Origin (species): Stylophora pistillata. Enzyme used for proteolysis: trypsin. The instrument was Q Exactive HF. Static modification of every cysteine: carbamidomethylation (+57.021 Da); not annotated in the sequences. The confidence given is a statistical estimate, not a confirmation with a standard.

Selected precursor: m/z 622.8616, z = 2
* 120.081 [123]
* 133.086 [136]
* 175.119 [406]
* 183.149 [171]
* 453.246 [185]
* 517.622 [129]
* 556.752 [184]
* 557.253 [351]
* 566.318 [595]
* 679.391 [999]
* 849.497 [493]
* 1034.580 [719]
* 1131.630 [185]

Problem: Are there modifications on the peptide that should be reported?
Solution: No modifications to list.

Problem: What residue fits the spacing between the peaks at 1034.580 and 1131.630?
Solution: Between the peaks lies a gap of 97.050, matching proline (P), for which the residue mass is 97.053.

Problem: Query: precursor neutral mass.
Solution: Computed: 1243.709 Da. Method: (m/z − 1.00728) × 2.

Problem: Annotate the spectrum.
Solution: 120.081 F immonium | 175.119 y_1 | 183.149 a_2 | 453.246 b_5 | 566.318 y_10++ | 679.391 y_5 | 849.497 y_7 | 1034.580 y_9 | 1131.630 y_10

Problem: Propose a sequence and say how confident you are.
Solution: IPGQGLPFFLR
Certainty: near certain

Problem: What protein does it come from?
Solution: Mucin-4 (MUC4, A0A2B4RR96), residues 2142 to 2152.

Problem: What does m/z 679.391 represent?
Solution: The peak at m/z 679.391 is assigned to y_5, which represents the last 5 residues (PFFLR), charge 1+.